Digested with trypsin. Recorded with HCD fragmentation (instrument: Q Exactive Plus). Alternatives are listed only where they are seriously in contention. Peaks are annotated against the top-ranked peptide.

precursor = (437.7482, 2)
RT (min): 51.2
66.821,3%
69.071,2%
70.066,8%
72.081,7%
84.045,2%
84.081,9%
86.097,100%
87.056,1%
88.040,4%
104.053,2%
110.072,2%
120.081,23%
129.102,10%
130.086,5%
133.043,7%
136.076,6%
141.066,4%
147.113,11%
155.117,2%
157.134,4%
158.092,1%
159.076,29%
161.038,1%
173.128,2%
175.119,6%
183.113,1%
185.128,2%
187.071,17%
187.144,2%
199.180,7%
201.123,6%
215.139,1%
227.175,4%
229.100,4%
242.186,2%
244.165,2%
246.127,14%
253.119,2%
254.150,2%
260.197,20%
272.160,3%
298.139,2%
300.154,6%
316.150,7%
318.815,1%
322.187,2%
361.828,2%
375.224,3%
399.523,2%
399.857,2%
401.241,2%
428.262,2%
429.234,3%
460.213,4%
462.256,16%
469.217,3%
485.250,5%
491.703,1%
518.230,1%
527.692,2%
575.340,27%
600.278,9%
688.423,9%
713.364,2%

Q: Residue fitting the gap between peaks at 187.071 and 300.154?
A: Measured gap 113.083 versus residue mass 113.084: a match to leucine or isoleucine (L/I).

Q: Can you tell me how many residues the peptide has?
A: 8 residues long.

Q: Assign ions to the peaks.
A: 84.08 (imm K-NH3), 86.10 (imm L/I), 88.04 (a_1), 129.10 (y_1-H2O), 130.09 (y_1-NH3), 147.11 (y_1), 157.13 (internal-AI-CO), 159.08 (a_2), 173.13 (internal-IS-CO), 183.11 (internal-IS-H2O), 185.13 (internal-AI), 187.07 (b_2), 199.18 (internal-II-CO), 201.12 (internal-IS), 227.18 (internal-II), 242.19 (y_2-H2O), 260.20 (y_2), 272.16 (a_3), 298.14 (internal-ISD-H2O), 300.15 (b_3), 316.15 (internal-ISD), 375.22 (y_3), 429.23 (precursor-NH3^2), 462.26 (y_4), 575.34 (y_5), 688.42 (y_6)

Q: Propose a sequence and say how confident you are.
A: DAIISDLK, confident, 99%

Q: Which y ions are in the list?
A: y1, y2, y3, y4, y5 and y6.

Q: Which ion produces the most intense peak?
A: That peak, m/z 86.097, is imm L/I: the immonium ion of leucine or isoleucine.

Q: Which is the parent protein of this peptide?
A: Axoneme-associated protein GASP-180 (GL50803_0061565, A0A644EY22, Giardia intestinalis), residues 301 to 308; it is shared, with other genes numbering 1.

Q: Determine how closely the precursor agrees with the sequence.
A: Calculation gives m/z 437.7477, hence an error of +1.3 ppm.